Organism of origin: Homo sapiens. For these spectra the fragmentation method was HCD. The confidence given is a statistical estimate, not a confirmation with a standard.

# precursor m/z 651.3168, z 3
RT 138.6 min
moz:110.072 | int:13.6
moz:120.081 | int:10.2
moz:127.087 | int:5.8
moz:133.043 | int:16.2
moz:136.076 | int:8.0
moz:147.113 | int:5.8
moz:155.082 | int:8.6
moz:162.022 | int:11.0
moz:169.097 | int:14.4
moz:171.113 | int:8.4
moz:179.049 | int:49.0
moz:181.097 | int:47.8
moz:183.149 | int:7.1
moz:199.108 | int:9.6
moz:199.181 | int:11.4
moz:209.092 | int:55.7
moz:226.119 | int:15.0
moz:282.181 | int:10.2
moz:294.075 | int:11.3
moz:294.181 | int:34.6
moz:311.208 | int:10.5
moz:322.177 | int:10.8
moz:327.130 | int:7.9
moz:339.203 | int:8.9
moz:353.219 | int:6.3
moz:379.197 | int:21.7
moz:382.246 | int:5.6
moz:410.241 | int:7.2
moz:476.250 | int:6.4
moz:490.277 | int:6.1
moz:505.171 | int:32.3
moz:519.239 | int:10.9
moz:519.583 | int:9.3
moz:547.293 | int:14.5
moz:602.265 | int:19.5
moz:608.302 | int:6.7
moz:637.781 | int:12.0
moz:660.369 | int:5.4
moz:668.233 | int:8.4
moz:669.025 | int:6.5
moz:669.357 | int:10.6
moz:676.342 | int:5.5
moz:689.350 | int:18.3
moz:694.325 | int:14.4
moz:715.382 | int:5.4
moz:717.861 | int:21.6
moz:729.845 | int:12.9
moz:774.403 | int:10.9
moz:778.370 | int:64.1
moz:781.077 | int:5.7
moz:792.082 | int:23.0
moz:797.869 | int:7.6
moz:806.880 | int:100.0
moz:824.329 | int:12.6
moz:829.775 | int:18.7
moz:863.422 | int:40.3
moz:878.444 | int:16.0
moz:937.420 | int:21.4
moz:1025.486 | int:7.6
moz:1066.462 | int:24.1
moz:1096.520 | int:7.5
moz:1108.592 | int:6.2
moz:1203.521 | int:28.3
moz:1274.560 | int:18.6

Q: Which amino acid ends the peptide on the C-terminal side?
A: The residue is cysteine (C).

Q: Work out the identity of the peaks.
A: 179.049: y1 | 294.075: y2 | 505.171: y5 | 668.233: y6 | 824.329: y7 | 937.420: y8 | 1066.462: y9 | 1203.521: y10 | 602.265: y10^2 | 1274.560: y11 | 637.781: y11^2 | 694.325: y12^2 | 729.845: y13^2 | 778.370: y14^2 | 806.880: y15^2 | 863.422: y16^2 | 608.302: y17^3 | 797.869: y15-18^2 | 209.092: b2-18 | 322.177: b3-18 | 379.197: b4-18 | 476.250: b5-18 | 547.293: b6-18 | 660.369: b7-18 | 715.382: b13-18^2 | 878.444: b17-18^2 | 199.108: a2 | 127.087: GP-28 internal | 155.082: GP internal | 169.097: PA internal | 171.113: LG internal | 226.119: GPA internal | 282.181: PAL internal | 327.130: PGGD internal | 339.203: LGPA internal | 353.219: PALA internal | 490.277: PALAH internal | 110.072: imm H | 133.043: imm C(cam) | 136.076: imm Y

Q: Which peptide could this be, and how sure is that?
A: EPLGPALAHELRYPGGDC[+57.0215]
Match probability: 99%